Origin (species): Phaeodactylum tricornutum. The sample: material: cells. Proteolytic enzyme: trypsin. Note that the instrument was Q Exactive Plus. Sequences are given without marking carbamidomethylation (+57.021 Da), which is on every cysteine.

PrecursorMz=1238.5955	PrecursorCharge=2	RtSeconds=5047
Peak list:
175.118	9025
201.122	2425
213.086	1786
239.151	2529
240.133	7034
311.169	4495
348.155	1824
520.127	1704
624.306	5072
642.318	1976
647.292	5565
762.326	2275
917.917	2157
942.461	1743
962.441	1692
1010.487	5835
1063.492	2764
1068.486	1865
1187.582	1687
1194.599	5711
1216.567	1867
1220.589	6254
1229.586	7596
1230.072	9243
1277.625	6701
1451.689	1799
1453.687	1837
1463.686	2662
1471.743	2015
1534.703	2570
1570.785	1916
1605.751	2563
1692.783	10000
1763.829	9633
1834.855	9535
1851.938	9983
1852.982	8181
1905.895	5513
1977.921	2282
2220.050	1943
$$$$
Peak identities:
m/z 201.122: y2-H2O
m/z 239.151: b2-H2O
m/z 240.133: b2-NH3
m/z 624.306: b6-H2O
m/z 642.318: b6
m/z 762.326: y7
m/z 917.917: b19-NH3++
m/z 942.461: b10
m/z 1063.492: y10
m/z 1229.586: prec-H2O++
m/z 1230.072: prec-NH3++
m/z 1277.625: y12
m/z 1463.686: y14
m/z 1534.703: y15
m/z 1605.751: y16
m/z 1692.783: y17
m/z 1763.829: y18
m/z 1834.855: y19
m/z 1905.895: y20
m/z 2220.050: y23
Proposed peptide: QKDQAAAASAAADTISTLDAFTSSL + a sodium ion in place of a proton (+21.982 Da) (site open)
Estimated probability: 0.40
Next best: something unlisted - 0.60
Measured neutral mass: 2475.176 Da